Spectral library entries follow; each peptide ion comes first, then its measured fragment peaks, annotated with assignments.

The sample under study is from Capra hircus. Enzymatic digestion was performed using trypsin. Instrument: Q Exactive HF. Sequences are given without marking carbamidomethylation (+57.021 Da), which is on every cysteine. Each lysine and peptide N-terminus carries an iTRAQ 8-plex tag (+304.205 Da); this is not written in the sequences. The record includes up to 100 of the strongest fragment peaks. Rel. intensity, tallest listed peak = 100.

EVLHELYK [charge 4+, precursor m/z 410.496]
102.06 8 imm. E
102.08 3
110.07 73 imm. H
129.10 5
130.09 8
136.08 61 imm. Y
137.91 2
138.07 2
138.61 3
141.09 3
147.11 6
152.61 5
153.11 100
171.15 3
185.12 3
187.13 3
190.15 4
192.16 3
201.18 19
203.18 20
205.19 8
219.19 7
221.19 6
223.16 2
223.20 3
227.42 9
229.72 2
247.10 2
249.10 2 HE-H2O internal
251.15 3 LH internal
267.11 7 HE internal
305.21 3 tag ion
362.18 4 LHE-H2O internal
378.24 6
380.19 4 LHE internal
392.23 32 b4++
434.25 16 b1+
442.76 7
451.32 11 y1+
456.76 26 b5++
505.32 3 a2+
513.30 3 b6++
533.32 24 b2+
614.38 3 y2+
618.41 5 a3+
621.54 2
646.40 41 b3+
646.53 3
1019.35 2
1300.94 2
Confidence: near certain

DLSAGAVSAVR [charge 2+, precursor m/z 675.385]
110.07 9
112.09 4 imm. R-NH3
139.09 5
141.09 10
141.10 4
142.10 5
143.10 7
145.10 10
147.11 20
149.12 10
157.10 4
158.09 9 y1-NH3+
159.10 6
163.11 6
165.12 3
175.12 56 y1+
190.15 4
201.18 32
203.18 28
205.19 15
219.19 16
221.19 14
223.20 7
227.43 3
240.14 3
257.16 10 y2-NH3+
269.12 4
274.19 4 y2+
287.14 9 SAGA internal
305.21 9
322.23 4
328.20 3 y3-NH3+
337.19 3
345.23 5 y3+
362.23 39
368.19 4
374.71 3
375.21 5
386.20 6
405.27 23
410.73 3
415.23 5 y4-NH3+
419.25 4
420.24 76 b1+
432.26 5 y4+
433.27 41
450.29 3
451.28 5
502.29 5
505.32 5 a2+
515.25 3
531.33 3 y5+
532.33 7
533.32 10 b2+
548.29 54
577.32 30
602.35 7 b3-H2O+
605.32 91
620.35 7 b3+
630.35 3
648.36 44
659.38 10 y7+
666.89 6 prec-NH3++
691.39 5 b4+
730.42 10 y8+
731.42 14
748.41 14 b5+
791.46 3 a6+
792.46 3
801.44 3 b6-H2O+
817.45 15 y9+
818.46 24
819.45 15 b6+
820.45 17
913.53 7
918.51 3 b7+
919.52 5
930.54 21 y10+
931.54 74
941.52 5
987.53 3 b8-H2O+
988.54 5
1006.55 4
1011.53 4
1028.55 8
1029.54 6
1045.57 18
1046.57 100
1047.55 6
1128.57 4
1130.57 7
1132.59 10
1184.65 3
1186.65 8
1190.66 5
1202.66 9
1204.66 27
1207.68 3
1208.67 20
1210.68 12
Confidence: near certain